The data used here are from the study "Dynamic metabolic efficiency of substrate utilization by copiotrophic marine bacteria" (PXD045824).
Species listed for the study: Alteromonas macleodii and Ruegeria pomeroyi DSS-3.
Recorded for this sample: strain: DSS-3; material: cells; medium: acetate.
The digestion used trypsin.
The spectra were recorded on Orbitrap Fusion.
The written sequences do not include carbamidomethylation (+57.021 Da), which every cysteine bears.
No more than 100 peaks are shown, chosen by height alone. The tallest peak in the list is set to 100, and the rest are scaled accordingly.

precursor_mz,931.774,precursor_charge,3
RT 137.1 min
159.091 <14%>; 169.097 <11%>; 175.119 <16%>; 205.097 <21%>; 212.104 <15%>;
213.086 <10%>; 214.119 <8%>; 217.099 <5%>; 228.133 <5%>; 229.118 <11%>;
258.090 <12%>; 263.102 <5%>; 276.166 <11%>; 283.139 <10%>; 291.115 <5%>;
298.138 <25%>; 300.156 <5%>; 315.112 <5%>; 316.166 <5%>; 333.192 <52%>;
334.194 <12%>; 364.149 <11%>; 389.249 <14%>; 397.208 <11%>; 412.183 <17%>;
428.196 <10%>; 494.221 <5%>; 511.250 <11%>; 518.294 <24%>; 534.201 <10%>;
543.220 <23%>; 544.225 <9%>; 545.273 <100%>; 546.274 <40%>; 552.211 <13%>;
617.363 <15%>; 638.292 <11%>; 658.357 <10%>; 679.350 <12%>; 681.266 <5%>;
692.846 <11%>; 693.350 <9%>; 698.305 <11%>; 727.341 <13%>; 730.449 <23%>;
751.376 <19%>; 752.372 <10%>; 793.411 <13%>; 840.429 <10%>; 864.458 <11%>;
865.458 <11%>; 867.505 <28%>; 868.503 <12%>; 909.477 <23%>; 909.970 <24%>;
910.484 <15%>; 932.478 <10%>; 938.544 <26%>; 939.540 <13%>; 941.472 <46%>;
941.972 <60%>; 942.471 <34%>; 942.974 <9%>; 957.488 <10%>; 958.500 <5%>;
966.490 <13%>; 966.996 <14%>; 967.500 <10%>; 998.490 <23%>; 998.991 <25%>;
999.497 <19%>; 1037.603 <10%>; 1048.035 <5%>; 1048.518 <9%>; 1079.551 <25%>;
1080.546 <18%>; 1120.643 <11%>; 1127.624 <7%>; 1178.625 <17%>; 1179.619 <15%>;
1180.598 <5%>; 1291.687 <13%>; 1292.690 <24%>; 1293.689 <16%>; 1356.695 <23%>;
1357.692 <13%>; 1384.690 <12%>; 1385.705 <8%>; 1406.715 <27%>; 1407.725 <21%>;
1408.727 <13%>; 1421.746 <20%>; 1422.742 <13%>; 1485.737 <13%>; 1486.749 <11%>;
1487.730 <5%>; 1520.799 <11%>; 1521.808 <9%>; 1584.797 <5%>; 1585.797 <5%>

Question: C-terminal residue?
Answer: That is arginine (R).

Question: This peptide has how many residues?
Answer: Residues: 25.

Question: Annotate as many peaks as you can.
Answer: 175.119 -> y(1) +R, 276.166 -> y(2) +T, 389.249 -> y(3) +L, 518.294 -> y(4) +E, 617.363 -> y(5) +V, 730.449 -> y(6) +L, 867.505 -> y(7) +H, 938.544 -> y(8) +A, 1037.603 -> y(9) +V, 1356.695 -> y(12) +GDM(+15.99), 1485.737 -> y(13) +E, 1584.797 -> y(14) +V, 941.472 -> y(17)^2 +PAE, 998.490 -> y(18)^2 +N, 1048.035 -> y(19)^2 +V, 205.097 -> b(2) +FG, 552.211 -> b(5) +MTD, 1120.643 -> y(10)-64, 1292.690 -> y(12)-64, 1421.746 -> y(13)-64, 1520.799 -> y(14)-64, 909.477 -> y(17)-64^2, 966.490 -> y(18)-64^2, 534.201 -> b(5)-18, 681.266 -> b(6)-18, 283.139 -> internal-NPA, 298.138 -> internal-PAE, 300.156 -> internal-AEV, 364.149 -> internal-TDF, 397.208 -> internal-PAEV, 412.183 -> internal-NPAE, 868.503 -> y(7)+i, 939.540 -> y(8)+i, 941.972 -> y(17)^2+i, 942.471 -> y(17)^2+2i, 942.974 -> y(17)^2+3i, 966.996 -> y(18)-64^2+i, 967.500 -> y(18)-64^2+2i, 998.991 -> y(18)^2+i, 999.497 -> y(18)^2+2i, 1293.689 -> y(12)-64+i, 1357.692 -> y(12)+i, 1422.742 -> y(13)-64+i, 1486.749 -> y(13)+i, 1521.808 -> y(14)-64+i, 1585.797 -> y(14)+i

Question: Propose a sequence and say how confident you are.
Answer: FGMTDFVNPAEVEGDM(+15.99)VAHLVELTR (confident, 99%)
Another precursor seems to contribute: GSEVGAHILSGAVLDPCGLDALIPDWK, charge 3, m/z 930.81; its peaks: 333.192 -> y(2), 545.273 -> y(4), 638.292 -> b(7), 658.357 -> y(5), 751.376 -> b(8), 864.458 -> b(9), 1079.551 -> b(12), 1384.690 -> y(12)